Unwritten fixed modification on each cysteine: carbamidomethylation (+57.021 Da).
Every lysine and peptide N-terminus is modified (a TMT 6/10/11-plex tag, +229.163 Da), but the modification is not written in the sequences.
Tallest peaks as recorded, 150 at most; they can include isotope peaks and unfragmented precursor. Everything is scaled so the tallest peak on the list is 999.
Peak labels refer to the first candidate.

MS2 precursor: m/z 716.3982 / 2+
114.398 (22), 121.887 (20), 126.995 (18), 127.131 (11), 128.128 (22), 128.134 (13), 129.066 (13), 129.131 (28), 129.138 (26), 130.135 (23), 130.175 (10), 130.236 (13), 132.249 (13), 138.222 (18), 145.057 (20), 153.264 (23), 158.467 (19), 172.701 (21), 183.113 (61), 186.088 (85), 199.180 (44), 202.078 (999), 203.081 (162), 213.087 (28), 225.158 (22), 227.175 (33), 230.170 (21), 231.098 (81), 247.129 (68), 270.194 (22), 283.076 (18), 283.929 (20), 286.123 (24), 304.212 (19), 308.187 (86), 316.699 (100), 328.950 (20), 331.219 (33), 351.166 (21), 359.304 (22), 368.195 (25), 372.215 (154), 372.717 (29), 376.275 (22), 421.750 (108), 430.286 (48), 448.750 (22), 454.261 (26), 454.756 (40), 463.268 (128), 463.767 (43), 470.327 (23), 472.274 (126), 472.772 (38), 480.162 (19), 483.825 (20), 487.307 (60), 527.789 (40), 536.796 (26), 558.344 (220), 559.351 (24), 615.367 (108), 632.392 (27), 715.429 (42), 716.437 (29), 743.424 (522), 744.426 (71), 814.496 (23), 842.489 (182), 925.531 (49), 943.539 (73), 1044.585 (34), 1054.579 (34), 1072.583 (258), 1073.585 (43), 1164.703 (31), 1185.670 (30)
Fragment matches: tag reporter = 127.13 | tag reporter = 128.13 | tag reporter = 128.13 | tag reporter = 129.13 | tag reporter = 129.14 | tag reporter = 130.14 | int(GAG) = 186.09 | cleaved tag = 230.17 | y2 = 247.13 | b1 = 331.22 | b2 = 430.29 | b3 = 487.31 | b4 = 558.34 | b4 isotope = 559.35 | b5 = 615.37 | a6 = 715.43 | a6 isotope = 716.44 | b6 = 743.42 | b6 isotope = 744.43 | a7 = 814.50 | b7 = 842.49 | b8-18 = 925.53 | b8 = 943.54 | a9 = 1044.59 | b9-18 = 1054.58 | b9 = 1072.58 | b9 isotope = 1073.59 | b10 = 1185.67
Plausible peptides:
- TVGAGQVTEIID 99%
Molecular formula: C59[13C]4H107N14[15N]O22; Monoisotopic mass: 1430.7820 Da; Precursor error: -0.1 ppm; Cleavages seen: 10 of 11

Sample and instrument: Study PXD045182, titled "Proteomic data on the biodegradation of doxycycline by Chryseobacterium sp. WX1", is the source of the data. Source species: Chryseobacterium sp. P567. Cells lysed in 8 M urea/1% SDS with sonication, BCA quantified, reduced, alkylated, digested; peptides TMT-labelled, pooled, fractionated by high-pH C18 UPLC; fractions analysed on Orbitrap Exploris 480. Sample details: strain: WX1; material: cells; time: 24 h; medium: doxycycline degradation medium. The enzyme used for digestion was trypsin. Fragmentation by HCD; spectra measured on Orbitrap Exploris 480.